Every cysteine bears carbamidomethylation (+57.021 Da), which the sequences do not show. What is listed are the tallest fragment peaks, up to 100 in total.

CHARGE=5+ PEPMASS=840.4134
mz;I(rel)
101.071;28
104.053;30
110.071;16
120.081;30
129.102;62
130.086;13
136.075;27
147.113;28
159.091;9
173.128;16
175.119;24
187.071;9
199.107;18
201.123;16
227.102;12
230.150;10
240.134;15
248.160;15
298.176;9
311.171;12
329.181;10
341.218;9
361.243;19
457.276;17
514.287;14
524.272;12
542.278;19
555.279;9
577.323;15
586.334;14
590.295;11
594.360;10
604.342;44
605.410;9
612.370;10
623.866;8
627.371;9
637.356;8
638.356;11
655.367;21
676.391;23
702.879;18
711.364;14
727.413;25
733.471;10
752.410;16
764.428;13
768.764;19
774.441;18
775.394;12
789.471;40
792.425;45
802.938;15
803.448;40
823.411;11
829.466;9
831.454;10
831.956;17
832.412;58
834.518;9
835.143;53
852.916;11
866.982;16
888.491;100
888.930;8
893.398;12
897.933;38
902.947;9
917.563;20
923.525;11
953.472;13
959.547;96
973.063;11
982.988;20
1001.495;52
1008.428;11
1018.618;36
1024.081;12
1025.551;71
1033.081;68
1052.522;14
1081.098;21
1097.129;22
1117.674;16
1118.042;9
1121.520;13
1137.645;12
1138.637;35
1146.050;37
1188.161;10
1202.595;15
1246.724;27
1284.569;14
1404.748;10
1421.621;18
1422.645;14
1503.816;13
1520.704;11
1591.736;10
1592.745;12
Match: LKHLIQTPSGCGEQNMIGMTPTVIAVHYLDSTDQWEK
Confidence in the match: high
Mods: only the fixed ones
Formula: C183H289N49O58S3
Calculated monoisotopic mass: 4197.0333 Da
Precursor error: -0.6 ppm
Matched intensity: 32%
Bond coverage: 21 of 36
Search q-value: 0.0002
Source protein: Complement C3 (C3, Q2UVX4)
Protein positions: 999-1035
Taxon: Bos taurus
Neutral mass: 4197.031 Da
Fragment ions:
101.071  imm. Q
104.053  imm. M
110.071  imm. H
129.102  y1-H2O
130.086  y1-NH3
136.075  imm. Y
147.113  y1
159.091  imm. W
298.176  int. PTV
555.279  b15^3
590.295  y4
605.410  b5
711.364  b13^2
733.471  b6
775.394  b14^2
823.411  b15-H2O^2
832.412  b15^2
834.518  b7
852.916  y14^2
888.930  b16-H2O^2
893.398  y7
897.933  b16^2
982.988  b18^2
1001.495  y17^2
1008.428  y8
1018.618  b9
1121.520  y9
1146.050  y20^2
1202.595  y21^2
1284.569  y10
1421.621  y11
1520.704  y12
1591.736  y13
1592.745  y13+i

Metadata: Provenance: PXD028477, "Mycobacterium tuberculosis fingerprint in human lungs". Organisms in this study: Homo sapiens and Mycobacterium tuberculosis H37Rv. Conditions of this sample: material: exhaled breath condensate; extract: total protein, trypsin digest. The sample was digested using trypsin. Acquired on Q Exactive HF-X.